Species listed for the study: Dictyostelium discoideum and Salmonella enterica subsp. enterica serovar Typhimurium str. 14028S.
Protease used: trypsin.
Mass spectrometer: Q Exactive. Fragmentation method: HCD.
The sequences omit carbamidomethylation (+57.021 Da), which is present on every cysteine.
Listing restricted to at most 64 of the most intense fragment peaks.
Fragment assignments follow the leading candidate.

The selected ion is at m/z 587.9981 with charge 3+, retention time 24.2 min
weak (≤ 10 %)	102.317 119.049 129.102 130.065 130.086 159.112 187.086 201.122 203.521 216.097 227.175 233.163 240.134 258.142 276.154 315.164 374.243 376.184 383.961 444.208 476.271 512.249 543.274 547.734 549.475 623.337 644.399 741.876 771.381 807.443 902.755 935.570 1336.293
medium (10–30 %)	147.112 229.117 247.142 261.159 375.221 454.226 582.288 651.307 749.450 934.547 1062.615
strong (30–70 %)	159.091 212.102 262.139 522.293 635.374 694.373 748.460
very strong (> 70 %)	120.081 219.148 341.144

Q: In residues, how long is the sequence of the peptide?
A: A total of 15 residues.

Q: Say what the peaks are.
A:
147.11  y_1 +K
262.14  y_2 +D
375.22  y_3 +L
522.29  y_4 +F
635.37  y_5 +I
748.46  y_6 +I
934.55  y_8 +SV
1062.62  y_9 +Q
247.14  b_2 +FV
129.10  y_1-H2O
130.09  y_1-NH3
219.15  a_2
201.12  internal LD-CO
212.10  internal PN
216.10  internal QS
227.18  internal II
229.12  internal LD
233.16  internal IF-CO
261.16  internal IF
315.16  internal QSV
341.14  internal PNE
374.24  internal IIF
376.18  internal FLD
454.23  internal PNEI
582.29  internal PNEIQ
120.08  imm(F)

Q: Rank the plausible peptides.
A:
#1 FVPNEIQSVIIFLDK, probability 0.99

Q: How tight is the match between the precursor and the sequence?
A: Calculated m/z 587.9977 implies an error of +0.7 ppm.

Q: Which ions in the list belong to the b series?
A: b2.

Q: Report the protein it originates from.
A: Nck-associated protein 1 homolog (napA, Q869Q3, Dictyostelium discoideum), residues 1099 to 1113.